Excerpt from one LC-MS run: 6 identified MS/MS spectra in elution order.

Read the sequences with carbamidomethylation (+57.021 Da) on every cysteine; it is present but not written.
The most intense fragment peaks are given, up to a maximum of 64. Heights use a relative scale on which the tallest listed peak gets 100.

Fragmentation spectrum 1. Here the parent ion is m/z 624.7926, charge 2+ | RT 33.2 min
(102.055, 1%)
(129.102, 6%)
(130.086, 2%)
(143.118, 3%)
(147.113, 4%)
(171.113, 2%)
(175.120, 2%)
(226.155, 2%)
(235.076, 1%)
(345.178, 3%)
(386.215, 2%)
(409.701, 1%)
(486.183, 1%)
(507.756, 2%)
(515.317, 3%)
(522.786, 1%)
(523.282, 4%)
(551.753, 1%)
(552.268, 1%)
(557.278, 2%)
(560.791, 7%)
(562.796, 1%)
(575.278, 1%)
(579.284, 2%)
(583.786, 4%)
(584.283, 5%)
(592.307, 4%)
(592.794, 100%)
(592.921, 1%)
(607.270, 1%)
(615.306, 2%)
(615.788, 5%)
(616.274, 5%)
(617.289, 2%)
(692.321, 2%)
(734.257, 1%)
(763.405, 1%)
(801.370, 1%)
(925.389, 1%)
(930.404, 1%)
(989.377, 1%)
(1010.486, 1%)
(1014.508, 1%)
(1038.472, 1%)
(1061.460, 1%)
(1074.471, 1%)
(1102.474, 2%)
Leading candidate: SM[Oxidation]NHM[Oxidation]TPTGIK (confidence 90%)
Bond coverage: 5 of 10
Identified fragments:
592.79	parent-64^2+
129.10	y1-18
615.79	parent-18^2+
616.27	parent-17^2+
147.11	y1
515.32	y5
507.76	y9^2+
130.09	y1-17
1102.47	b10
486.18	b4
763.41	y7
1038.47	b10-64
734.26	b6
1014.51	y9
1074.47	a10
235.08	b2
925.39	b9-64
989.38	b9

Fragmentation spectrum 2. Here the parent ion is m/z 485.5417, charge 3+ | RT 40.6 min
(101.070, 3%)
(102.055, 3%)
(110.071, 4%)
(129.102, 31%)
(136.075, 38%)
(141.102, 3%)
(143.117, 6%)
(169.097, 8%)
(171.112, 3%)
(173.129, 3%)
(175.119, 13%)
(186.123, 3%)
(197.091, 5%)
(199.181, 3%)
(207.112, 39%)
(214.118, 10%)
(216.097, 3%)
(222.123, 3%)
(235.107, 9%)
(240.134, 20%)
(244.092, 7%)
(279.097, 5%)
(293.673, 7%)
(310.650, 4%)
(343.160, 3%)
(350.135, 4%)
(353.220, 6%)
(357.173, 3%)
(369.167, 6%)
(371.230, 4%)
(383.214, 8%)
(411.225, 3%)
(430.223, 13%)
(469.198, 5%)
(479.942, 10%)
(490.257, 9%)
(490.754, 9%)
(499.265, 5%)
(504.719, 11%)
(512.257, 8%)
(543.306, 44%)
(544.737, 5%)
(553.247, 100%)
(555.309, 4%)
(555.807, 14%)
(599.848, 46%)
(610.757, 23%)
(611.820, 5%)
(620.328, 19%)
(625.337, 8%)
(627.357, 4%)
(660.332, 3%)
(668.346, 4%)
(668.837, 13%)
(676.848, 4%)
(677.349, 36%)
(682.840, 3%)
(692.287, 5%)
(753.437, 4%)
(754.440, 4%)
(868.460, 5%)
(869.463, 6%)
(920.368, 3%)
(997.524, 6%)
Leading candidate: AYDPAAMDECRR (confidence 99%)
Bond coverage: 7 of 11
Identified fragments:
553.25	y9^2+
207.11	a2
136.08	imm(Y)
610.76	y10^2+
240.13	internal PAA
175.12	y1
504.72	y8^2+
235.11	b2
369.17	y9^3+
544.74	y9-17^2+
692.29	y11^2+
469.20	y7^2+
310.65	y4^2+
350.14	b3
920.37	y7-17
102.06	imm(E)
Looks chimeric with: VNELQDKLEAHR [z=3] - b2 214.12, b3 343.16, y3 383.21, y4 512.26, y5 625.34, y6 753.44, y7 868.46

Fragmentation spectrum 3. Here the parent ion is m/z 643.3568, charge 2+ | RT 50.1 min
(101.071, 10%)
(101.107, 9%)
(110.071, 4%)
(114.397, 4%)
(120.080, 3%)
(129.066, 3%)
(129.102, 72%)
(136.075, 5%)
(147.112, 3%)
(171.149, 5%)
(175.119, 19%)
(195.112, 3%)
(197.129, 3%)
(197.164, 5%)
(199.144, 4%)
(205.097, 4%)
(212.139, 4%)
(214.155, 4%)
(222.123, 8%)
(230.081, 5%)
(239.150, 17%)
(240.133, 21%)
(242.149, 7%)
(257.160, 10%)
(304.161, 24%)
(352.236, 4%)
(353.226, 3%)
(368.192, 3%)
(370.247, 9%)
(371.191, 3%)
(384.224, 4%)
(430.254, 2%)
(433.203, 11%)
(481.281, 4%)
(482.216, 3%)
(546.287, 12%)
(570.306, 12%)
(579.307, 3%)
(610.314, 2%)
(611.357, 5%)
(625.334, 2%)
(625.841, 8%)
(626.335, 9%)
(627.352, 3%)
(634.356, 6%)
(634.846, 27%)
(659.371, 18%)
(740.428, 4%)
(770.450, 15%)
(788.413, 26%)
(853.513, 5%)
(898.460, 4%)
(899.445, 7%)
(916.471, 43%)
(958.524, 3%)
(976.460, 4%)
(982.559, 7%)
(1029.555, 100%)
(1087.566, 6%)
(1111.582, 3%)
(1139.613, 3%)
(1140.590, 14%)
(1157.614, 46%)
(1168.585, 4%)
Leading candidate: KQLQELIEER (confidence 99%)
Bond coverage: 9 of 9
Species: Bacteroides intestinalis
Identified fragments:
1029.56	y8
1157.61	y9
916.47	y7
634.85	parent-17^2+
788.41	y6
304.16	y2
240.13	b2-17
175.12	y1
659.37	y5
239.15	b2-18
1140.59	y9-17
546.29	y4
570.31	y9-18^2+
433.20	y3
101.07	imm(Q)
257.16	b2
101.11	a1
370.25	b3
982.56	b8
899.45	y7-17
242.15	internal QL
634.36	parent-18^2+
853.51	b7
214.16	internal QL-28
352.24	b3-18
740.43	b6
898.46	y7-18
481.28	b4-17
1139.61	y9-18
579.31	y9^2+
371.19	internal LQE
610.31	b5-17

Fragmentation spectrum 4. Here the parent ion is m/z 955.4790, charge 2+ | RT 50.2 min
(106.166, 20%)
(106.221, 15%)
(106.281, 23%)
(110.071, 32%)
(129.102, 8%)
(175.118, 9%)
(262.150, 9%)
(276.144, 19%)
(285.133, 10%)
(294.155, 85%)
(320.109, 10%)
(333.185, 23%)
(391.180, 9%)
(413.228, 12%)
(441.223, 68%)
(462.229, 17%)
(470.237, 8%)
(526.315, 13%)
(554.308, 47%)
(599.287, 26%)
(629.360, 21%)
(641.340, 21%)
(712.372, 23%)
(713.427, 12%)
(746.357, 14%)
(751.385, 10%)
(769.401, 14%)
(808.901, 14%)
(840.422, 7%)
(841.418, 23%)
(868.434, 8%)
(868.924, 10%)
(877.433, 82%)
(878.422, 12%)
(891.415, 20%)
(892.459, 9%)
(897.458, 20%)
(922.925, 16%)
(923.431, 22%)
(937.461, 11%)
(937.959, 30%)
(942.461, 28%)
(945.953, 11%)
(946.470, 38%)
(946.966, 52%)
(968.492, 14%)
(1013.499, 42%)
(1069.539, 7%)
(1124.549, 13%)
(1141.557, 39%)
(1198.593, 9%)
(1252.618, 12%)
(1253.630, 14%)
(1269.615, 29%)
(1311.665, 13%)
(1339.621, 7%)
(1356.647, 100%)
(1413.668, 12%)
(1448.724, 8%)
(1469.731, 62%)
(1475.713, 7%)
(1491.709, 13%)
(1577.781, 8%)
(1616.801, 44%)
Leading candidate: GVHFLSQQATELHEASR (confidence 99%)
Bond coverage: 15 of 16
Identified fragments:
1356.65	y12
294.16	b3
877.43	y15^2+
441.22	b4
1469.73	y13
946.97	parent-17^2+
554.31	b5
1616.80	y14
1013.50	y9
1141.56	y10
946.47	parent-18^2+
110.07	imm(H)
1269.62	y11
942.46	y8
599.29	y5
712.37	y6
333.19	y3
841.42	y7
641.34	b6
897.46	b8
276.14	b3-18
462.23	y4
808.90	y14^2+
769.40	b7
968.49	b9
526.32	a5
1311.67	b12
413.23	a4
285.13	internal HF
868.92	y15-17^2+
751.39	b7-18
1198.59	b11
262.15	y2
175.12	y1
1448.72	b13
129.10	a2
1069.54	b10
1339.62	y12-17

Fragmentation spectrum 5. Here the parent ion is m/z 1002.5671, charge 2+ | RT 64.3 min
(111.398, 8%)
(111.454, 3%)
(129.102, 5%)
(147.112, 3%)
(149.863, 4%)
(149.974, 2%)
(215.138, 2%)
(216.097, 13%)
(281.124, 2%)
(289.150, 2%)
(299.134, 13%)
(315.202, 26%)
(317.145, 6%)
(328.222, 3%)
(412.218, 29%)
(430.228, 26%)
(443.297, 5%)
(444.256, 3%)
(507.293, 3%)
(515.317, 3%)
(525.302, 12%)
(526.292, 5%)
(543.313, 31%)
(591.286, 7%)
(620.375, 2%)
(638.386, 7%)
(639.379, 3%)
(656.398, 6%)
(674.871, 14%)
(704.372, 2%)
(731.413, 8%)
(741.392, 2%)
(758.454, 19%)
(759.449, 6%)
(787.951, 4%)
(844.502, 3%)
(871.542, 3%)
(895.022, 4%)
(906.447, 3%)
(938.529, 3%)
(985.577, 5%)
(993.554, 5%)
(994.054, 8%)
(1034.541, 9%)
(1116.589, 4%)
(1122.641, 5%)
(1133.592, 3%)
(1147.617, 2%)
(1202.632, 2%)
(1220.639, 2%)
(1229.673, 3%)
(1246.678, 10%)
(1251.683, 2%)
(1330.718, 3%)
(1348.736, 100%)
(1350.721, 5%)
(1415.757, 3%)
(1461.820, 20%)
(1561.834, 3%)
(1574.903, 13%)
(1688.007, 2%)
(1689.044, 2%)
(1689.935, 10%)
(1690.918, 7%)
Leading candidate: NTTIIIPEHNIPAFKPAK (confidence 99%)
Bond coverage: 13 of 17
Identified fragments:
1348.74	y12
543.31	b5
412.22	b4-18
315.20	y3
430.23	b4
1461.82	y13
758.45	y7
674.87	y12^2+
1574.90	y14
299.13	b3-18
216.10	b2
525.30	b5-18
1246.68	b11
1689.94	b15
994.05	parent-17^2+
731.41	y13^2+
638.39	b6-18
591.29	internal PEHNI
317.15	b3
656.40	b6
985.58	y9
1122.64	y10
443.30	y4
526.29	b5-17
993.55	parent-18^2+
129.10	y1-18
787.95	y14^2+
895.02	y16^2+
1133.59	b10
328.22	internal TII
515.32	a5
1561.83	b14
147.11	y1
1330.72	y12-18
871.54	y8
844.50	y15^2+
1251.68	y11
215.14	internal TI
289.15	a3

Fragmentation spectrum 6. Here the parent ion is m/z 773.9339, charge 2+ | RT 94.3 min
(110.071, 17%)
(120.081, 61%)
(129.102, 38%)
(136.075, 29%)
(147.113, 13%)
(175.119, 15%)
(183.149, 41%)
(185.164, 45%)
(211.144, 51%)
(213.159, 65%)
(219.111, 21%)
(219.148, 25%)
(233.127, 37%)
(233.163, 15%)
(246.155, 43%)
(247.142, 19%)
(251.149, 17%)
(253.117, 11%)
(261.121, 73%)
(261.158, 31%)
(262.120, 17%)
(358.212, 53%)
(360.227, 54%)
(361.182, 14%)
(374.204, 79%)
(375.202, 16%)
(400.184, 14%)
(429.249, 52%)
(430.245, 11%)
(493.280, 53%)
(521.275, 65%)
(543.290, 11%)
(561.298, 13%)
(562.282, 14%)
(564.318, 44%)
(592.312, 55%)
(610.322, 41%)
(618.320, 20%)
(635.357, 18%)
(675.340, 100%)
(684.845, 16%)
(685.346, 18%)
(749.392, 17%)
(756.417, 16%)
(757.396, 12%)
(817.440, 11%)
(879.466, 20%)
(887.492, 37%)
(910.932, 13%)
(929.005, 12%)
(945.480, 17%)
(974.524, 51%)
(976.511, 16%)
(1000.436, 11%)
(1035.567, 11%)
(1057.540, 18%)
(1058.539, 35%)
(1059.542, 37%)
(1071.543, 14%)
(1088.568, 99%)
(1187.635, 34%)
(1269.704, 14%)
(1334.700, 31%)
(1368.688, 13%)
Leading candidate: LVFVNSIVGGSIDAR (confidence 99%)
Bond coverage: 11 of 14
Identified fragments:
675.34	y7
1088.57	y11
213.16	b2
120.08	imm(F)
360.23	b3
974.52	y10
185.16	a2
246.16	y2
887.49	y9
1187.64	y12
1334.70	y13
618.32	y6
175.12	y1
1071.54	y11-17
361.18	y3
561.30	y5
543.29	y5-18

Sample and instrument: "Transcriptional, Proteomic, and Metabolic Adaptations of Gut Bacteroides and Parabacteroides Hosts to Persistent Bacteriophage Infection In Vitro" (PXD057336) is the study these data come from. Peptides were generated by digestion with trypsin. Which instrument and fragmentation? Orbitrap Exploris 480 and HCD.